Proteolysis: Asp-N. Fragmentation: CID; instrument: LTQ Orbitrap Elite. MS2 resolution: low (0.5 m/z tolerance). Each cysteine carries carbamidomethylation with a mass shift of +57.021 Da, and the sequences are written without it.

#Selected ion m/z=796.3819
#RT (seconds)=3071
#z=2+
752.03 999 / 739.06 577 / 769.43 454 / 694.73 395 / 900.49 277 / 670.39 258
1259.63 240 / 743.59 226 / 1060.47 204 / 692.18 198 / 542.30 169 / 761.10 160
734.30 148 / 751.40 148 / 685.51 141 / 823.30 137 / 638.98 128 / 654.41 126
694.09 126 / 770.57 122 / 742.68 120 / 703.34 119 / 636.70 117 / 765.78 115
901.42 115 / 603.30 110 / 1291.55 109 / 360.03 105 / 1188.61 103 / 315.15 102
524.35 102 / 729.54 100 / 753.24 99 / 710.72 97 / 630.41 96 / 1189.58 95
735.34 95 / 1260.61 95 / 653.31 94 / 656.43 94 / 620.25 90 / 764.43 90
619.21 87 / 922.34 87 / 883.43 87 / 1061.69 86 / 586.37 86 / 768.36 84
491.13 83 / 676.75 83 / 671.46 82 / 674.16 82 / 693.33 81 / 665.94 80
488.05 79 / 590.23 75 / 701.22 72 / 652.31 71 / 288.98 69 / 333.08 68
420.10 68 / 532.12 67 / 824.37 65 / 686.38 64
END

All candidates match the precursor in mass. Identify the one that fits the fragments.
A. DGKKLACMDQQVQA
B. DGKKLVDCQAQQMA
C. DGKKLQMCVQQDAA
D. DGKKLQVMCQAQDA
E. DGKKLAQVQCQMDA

D
The matched b and y ions number 5 for A, 7 for B, 10 for C, 18 for D and 6 for E.

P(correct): 0.99
Interpreted peaks:
333.08: y3
532.12: y5
692.18: y6
823.30: y7
922.34: y8
1291.55: y11
739.06: y13^2
542.30: b5
670.39: b6
769.43: b7
900.49: b8
1060.47: b9
1188.61: b10
1259.63: b11
630.41: b11^2
694.73: b12^2
752.03: b13^2
315.15: y3-18
524.35: b5-18
652.31: b6-18
653.31: b6-17
751.40: b7-18
883.43: b8-17
671.46: b6 13C
693.33: y6 13C
770.57: b7 13C
824.37: y7 13C
901.42: b8 13C
1189.58: b10 13C
1260.61: b11 13C